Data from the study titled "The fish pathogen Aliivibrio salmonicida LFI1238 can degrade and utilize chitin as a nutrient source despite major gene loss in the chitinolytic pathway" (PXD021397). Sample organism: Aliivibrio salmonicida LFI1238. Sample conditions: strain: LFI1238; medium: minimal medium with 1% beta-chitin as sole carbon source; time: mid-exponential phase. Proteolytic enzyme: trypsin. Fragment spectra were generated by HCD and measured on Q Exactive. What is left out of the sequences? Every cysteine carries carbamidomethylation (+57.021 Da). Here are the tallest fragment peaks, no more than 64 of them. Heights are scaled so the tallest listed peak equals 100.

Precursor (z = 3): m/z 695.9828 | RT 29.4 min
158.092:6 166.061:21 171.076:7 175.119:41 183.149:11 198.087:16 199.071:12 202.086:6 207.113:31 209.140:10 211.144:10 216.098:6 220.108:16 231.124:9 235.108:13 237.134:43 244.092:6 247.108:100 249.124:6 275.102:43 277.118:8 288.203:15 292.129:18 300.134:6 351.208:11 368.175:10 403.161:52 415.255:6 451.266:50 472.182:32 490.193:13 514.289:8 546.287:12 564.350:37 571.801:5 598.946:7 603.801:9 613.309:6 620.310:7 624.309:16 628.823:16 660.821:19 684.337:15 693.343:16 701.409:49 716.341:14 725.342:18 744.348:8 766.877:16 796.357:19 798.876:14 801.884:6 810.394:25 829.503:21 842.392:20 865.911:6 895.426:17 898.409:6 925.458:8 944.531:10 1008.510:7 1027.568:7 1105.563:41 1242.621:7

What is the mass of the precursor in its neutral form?
2084.927 Da, obtained as 3 × (m/z − 1.00728).

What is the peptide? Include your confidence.
  (-17.03)-QYQSFENDM(+15.99)DKHIYLR: confident

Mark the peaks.
175.119 -> y1, 288.203 -> y2, 451.266 -> y3, 564.350 -> y4, 701.409 -> y5, 351.208 -> y5²⁺, 829.503 -> y6, 415.255 -> y6²⁺, 944.531 -> y7, 546.287 -> y8²⁺, 603.801 -> y9²⁺, 660.821 -> y10²⁺, 725.342 -> y11²⁺, 798.876 -> y12²⁺, 842.392 -> y13²⁺, 275.102 -> b2, 403.161 -> b3, 490.193 -> b4, 158.092 -> y1-NH3, 1027.568 -> y8-CH4SO, 514.289 -> y8-CH4SO²⁺, 571.801 -> y9-CH4SO²⁺, 628.823 -> y10-CH4SO²⁺, 693.343 -> y11-CH4SO²⁺, 716.341 -> y11-H2O²⁺, 766.877 -> y12-CH4SO²⁺, 810.394 -> y13-CH4SO²⁺, 472.182 -> b4-H2O, 247.108 -> a2, 198.087 -> internal QS-H2O, 207.113 -> internal SF-CO, 216.098 -> internal QS, 235.108 -> internal SF, 244.092 -> internal EN, 249.124 -> internal FE-CO, 277.118 -> internal FE, 292.129 -> internal YQ

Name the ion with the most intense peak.
m/z 247.108 is due to a2, that is, the first 2 residues (QY), charge 1+, minus CO.